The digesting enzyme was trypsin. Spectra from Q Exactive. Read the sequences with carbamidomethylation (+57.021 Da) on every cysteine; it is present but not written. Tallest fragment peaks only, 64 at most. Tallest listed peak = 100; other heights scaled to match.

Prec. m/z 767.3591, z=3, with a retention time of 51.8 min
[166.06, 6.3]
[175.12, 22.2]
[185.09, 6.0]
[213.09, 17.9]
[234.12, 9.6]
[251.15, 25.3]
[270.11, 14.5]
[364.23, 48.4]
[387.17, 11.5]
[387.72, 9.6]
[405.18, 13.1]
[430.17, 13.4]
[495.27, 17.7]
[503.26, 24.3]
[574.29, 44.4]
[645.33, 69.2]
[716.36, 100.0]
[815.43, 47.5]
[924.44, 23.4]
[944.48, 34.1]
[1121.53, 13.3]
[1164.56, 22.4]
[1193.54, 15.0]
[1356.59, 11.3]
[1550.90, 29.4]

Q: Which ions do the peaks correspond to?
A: y1 +R = 175.12, y4 +AQE = 503.26, y5 +A = 574.29, y6 +A = 645.33, y7 +A = 716.36, y8 +V = 815.43, y9 +E = 944.48, y11 +GY = 1164.56, b2 +IH = 251.15, b3 +I = 364.23, b4 +M = 495.27, b8 = 924.44, b11 +PDG = 1193.54, b12 +Y = 1356.59, int(PS) = 185.09, int(PD) = 213.09, int(PDG) = 270.11, int(PSMN) = 430.17

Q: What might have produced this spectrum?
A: IHIMPSMNPDGYEVAAAAQER [high, 99%]